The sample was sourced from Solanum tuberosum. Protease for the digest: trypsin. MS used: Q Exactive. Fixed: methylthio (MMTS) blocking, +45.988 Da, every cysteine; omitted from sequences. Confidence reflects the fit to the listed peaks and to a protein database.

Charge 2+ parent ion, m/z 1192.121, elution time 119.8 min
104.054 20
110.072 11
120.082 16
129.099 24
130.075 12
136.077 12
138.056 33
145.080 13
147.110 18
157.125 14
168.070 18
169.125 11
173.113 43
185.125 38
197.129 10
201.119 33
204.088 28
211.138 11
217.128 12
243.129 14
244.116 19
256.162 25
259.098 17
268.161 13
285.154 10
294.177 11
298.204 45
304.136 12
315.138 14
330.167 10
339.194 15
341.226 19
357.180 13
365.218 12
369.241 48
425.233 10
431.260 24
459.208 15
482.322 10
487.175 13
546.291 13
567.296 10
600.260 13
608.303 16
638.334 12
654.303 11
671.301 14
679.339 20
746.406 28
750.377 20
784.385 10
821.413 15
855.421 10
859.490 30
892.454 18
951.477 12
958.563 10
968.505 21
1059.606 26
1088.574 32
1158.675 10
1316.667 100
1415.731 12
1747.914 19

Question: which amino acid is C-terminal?
Lysine, K.

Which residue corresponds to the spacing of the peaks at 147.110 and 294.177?
That is a gap of 147.067, so it matches phenylalanine (F) (residue mass 147.068).

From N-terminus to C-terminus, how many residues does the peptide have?
24 residues in total.

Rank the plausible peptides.
LALALGDENAVPMPVAAAANEAFK
Confidence: 99%

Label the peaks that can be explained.
104.05 is immonium M; 120.08 is immonium F; 147.11 is y_1; 185.13 is b_2; 285.15 is int(NAV); 294.18 is y_2; 365.22 is y_3; 567.30 is int(PMPVAA); 608.30 is y_5; 679.34 is y_6; 750.38 is y_7; 821.41 is y_8; 892.45 is y_9; 951.48 is b_10-NH3; 968.51 is b_10; 1088.57 is y_11; 1316.67 is y_13; 1415.73 is y_14

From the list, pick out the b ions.
b2 and b10.

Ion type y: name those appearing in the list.
y1, y2, y3, y5, y6, y7, y8, y9, y11, y13 and y14.

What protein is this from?
Uncharacterized protein (KY290_016378, A0ABQ7V888), residues 243 to 266; it is shared, with other genes numbering 1.

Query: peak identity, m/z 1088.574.
The annotation at m/z 1088.574 is y_11, which stands for the last 11 residues (PVAAAANEAFK), charge 1+.